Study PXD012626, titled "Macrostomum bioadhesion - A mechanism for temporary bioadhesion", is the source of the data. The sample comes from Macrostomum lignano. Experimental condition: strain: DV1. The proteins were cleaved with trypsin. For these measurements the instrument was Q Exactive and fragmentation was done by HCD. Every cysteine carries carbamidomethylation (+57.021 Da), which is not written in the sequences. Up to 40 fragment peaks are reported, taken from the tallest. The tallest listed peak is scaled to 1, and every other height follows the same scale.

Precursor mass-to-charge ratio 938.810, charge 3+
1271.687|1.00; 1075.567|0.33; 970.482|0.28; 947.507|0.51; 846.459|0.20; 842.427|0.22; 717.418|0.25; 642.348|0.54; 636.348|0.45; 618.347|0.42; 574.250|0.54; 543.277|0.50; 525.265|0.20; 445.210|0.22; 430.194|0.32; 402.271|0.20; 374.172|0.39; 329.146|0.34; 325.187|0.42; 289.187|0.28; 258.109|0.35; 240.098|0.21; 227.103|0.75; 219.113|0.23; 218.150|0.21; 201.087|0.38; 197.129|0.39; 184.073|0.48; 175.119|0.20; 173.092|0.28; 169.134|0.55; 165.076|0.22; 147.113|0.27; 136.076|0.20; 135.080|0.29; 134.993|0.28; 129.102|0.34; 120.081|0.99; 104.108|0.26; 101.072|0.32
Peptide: TAEQLVAEQPEFAEPVQTEVSELAAK (almost certain)
PTMs: none
Chemical formula: C123H196N30O45
Theoretical neutral mass: 2813.3971 Da
Explained intensity: 87%
Bond coverage: 16 of 25
Precursor neutral mass: 2813.408 Da
Peak identities:
| m/z | ion |
|---|---|
| 101.072 | Imm-Q |
| 120.081 | Imm-F |
| 129.102 | y1-18 |
| 147.113 | y1 |
| 169.134 | int. PV-28 |
| 173.092 | b2 |
| 197.129 | int. PV |
| 201.087 | int. AE |
| 218.150 | y2 |
| 219.113 | int. FA |
| 227.103 | int. PE |
| 240.098 | int. EQ-18 |
| 258.109 | int. EQ |
| 289.187 | y3 |
| 325.187 | int. PVQ |
| 329.146 | int. AEQ |
| 374.172 | int. PEF |
| 402.271 | y4 |
| 430.194 | b4 |
| 445.210 | int. PEFA |
| 525.265 | b5-18 |
| 543.277 | b5 |
| 574.250 | int. PEFAE |
| 618.347 | y6 |
| 636.348 | y12^2 |
| 642.348 | b6 |
| 717.418 | y7 |
| 842.427 | b8 |
| 846.459 | y8 |
| 947.507 | y9 |
| 970.482 | b9 |
| 1075.567 | y10 |
| 1271.687 | y12 |